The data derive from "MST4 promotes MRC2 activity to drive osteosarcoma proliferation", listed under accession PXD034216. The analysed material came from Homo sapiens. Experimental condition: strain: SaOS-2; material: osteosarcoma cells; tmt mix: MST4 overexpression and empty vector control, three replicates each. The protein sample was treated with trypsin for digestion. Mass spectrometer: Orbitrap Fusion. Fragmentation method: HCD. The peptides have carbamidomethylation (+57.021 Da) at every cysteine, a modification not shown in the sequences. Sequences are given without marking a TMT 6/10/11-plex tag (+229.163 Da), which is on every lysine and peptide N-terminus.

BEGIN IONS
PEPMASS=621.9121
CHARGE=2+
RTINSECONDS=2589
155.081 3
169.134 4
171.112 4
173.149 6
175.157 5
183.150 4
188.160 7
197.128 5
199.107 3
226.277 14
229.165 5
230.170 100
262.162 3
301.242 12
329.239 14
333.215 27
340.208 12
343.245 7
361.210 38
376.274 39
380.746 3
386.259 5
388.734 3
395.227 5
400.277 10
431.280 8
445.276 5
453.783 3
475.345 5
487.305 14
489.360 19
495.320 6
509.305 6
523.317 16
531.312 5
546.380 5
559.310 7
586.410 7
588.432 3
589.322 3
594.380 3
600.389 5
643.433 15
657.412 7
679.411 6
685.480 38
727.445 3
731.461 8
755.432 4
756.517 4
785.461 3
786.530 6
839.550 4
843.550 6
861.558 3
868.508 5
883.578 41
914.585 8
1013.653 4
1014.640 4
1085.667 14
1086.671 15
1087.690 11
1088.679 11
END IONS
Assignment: VASLGPIK (99%)
Mods: only the fixed ones | Molecular formula: C52[13C]8H105N11[15N]2O14 | Calculated mass: 1241.8113 Da | Intensity explained: 38% | Bonds covered: 7 of 7 | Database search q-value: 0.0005 | Taxon: Homo sapiens | Precursor neutral mass: 1241.810 Da
Identified fragments: 230.170 intact tag, 376.274 y1, 489.360 y2, 643.433 y4, 487.305 b3, 329.239 b1, 301.242 a1, 400.277 b2, 914.585 y7, 657.412 b5, 586.410 y3, 843.550 y6, 600.389 b4, 756.517 y5